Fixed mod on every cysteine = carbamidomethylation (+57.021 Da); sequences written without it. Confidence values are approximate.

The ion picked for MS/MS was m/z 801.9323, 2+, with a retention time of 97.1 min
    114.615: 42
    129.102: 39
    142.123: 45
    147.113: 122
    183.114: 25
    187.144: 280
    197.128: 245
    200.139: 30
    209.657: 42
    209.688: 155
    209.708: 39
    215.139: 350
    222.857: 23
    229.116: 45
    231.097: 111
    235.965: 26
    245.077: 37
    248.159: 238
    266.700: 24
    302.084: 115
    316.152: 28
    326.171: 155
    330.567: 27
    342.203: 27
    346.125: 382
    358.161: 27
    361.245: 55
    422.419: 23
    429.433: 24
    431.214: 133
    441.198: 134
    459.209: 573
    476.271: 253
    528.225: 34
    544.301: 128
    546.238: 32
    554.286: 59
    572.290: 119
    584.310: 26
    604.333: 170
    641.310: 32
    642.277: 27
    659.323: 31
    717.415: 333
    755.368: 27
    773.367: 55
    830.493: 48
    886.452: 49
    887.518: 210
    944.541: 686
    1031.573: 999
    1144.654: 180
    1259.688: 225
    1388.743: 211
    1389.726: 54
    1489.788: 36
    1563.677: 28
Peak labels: {"y1": 147.113, "y2": 248.159, "y3": 361.245, "y4": 476.271, "y5": 604.333, "y6": 717.415, "y7": 830.493, "y8": 887.518, "y9": 944.541, "y10": 1031.573, "y11": 1144.654, "y12": 1259.688, "y13": 1388.743, "y14": 1489.788, "b2": 215.139, "b4": 459.209, "b5": 572.290, "b6": 659.323, "b8": 773.367, "b9": 886.452, "y1-H2O": 129.102, "b2-H2O": 197.128, "b3-H2O": 326.171, "b4-H2O": 441.198, "b5-H2O": 554.286, "b6-H2O": 641.310, "a2": 187.144, "a4": 431.214, "a5": 544.301, "DL internal": 229.116, "TE internal": 231.097, "ED internal": 245.077, "DLS internal": 316.152, "TED internal": 346.125, "EDL internal": 358.161}
Match: ITEDLSGGILQDITK [99%]
Modifications: none
Elemental formula: C69H119N17O26
Error: -0.7 ppm
Backbone bonds with an ion: 14 of 14
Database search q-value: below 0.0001
Observed mass: 1601.850 Da

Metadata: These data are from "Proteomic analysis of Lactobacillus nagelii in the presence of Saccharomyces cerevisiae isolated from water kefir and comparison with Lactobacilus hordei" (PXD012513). Conditions of this sample: organism: Liquorilactobacillus hordei; strain: TMW 1.1822; material: whole culture cells; treatment: none (single culture); time: 10 hour; medium: water kefir medium. The peptides come from proteins digested with trypsin. The fragmentation method was HCD, and the measurements were made on Q Exactive HF.